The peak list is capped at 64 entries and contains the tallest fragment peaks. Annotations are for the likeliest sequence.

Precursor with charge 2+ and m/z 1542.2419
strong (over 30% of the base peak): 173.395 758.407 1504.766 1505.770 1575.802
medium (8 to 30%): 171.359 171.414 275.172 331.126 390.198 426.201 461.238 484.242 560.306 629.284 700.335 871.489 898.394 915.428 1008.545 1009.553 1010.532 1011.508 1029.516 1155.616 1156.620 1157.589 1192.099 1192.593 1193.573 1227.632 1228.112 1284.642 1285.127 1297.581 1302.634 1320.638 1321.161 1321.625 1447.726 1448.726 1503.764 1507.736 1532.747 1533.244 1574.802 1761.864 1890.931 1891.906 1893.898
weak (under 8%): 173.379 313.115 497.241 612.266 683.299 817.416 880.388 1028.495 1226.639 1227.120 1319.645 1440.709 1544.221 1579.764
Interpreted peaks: y3 (275.172) | y4 (390.198) | y5 (461.238) | y6 (560.306) | y8 (758.407) | y9 (871.489) | y10 (1008.545) | y11 (1155.616) | y12 (1226.639) | y15 (1503.764) | y16 (1574.802) | y18 (1893.898) | y26²⁺ (1321.161) | b14 (1319.645) | b29²⁺ (1440.709) | b4-NH3 (313.115) | b5-NH3 (426.201) | b6-NH3 (497.241) | precursor-H2O²⁺ (1533.244) | internal PTVAD (484.242) | y15+i (1504.766) | y15+2i (1505.770) | y16+i (1575.802)
Suggested sequence: ANGSIANASGALYEW[Trp->Kynurenin]AGGYAFHLPTVADAGK
Assignment confidence: probable, 85%
Lower-ranked matches: something unlisted [outside chance, 15%]
Chemical formula: C138H203N37O44; Calculated monoisotopic mass: 3082.4785 Da; Mass error: -3.0 ppm; Intensity explained: 45%; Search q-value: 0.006; From protein: Uncharacterized protein (FEAC_09450, A0A0D8FVC6); Position in protein: 639-669; Residues whose order the peaks leave open: A1-I5, A6-Y13, G17-Y19, P24-T25, G30-K31

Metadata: Sample: Ferrimicrobium acidiphilum DSM 19497. Sample conditions: run type: fraction series; strain: DSM 19497; material: cells; fraction: basic reverse phase fraction 03. The digestion used trypsin. Spectra were recorded on Orbitrap Fusion using HCD fragmentation.